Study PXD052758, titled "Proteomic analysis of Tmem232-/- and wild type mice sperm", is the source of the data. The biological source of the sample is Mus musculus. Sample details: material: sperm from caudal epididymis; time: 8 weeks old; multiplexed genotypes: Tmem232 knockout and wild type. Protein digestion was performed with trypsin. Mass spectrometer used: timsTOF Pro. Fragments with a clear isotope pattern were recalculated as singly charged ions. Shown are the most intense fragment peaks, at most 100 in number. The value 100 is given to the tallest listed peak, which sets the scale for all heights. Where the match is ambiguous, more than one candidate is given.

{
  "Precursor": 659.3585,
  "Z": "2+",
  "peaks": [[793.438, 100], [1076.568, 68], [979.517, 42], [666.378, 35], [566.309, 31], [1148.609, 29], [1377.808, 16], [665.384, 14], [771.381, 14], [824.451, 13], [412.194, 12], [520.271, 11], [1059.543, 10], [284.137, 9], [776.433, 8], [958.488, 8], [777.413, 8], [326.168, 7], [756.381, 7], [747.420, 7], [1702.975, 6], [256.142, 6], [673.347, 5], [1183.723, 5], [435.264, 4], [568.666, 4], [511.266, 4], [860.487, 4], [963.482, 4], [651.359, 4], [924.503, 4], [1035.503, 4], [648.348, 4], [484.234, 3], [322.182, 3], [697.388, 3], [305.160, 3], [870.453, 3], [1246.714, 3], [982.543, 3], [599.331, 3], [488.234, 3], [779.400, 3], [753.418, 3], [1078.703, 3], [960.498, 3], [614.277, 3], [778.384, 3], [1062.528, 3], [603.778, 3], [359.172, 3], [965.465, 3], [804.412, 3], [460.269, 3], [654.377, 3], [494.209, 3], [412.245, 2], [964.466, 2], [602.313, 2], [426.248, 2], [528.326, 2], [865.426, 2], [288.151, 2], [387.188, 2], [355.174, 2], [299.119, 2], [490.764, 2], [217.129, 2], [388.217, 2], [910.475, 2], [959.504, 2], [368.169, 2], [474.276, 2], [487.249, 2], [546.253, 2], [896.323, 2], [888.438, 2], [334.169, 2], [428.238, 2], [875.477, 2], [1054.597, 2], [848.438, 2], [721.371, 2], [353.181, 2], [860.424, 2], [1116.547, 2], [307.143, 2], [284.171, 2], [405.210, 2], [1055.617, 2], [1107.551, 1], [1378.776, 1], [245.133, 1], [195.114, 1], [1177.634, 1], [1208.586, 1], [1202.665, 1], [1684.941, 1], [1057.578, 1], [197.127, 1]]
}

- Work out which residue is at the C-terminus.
  R, that is, arginine.

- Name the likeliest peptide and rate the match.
  GIAPWQVMLFR (confidence 99%)

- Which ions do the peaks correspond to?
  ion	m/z
y6	793.438
y8	1076.568
y7	979.517
y4	566.309
y5	665.384
internal PWQ	412.194
y8-NH3	1059.543
internal PW	284.137
internal PW-CO	256.142
y3	435.264
internal PWQV	511.266
y5-NH3	648.348
y2	322.182
y2-NH3	305.160
internal QVM	359.172
b8-H2O	865.426
internal APW	355.174
internal ML	245.133

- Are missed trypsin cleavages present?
  Zero.

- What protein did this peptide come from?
  Prothrombin (F2, P19221), residues 370 to 380.

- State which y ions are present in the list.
  y2, y3, y4, y5, y6, y7 and y8.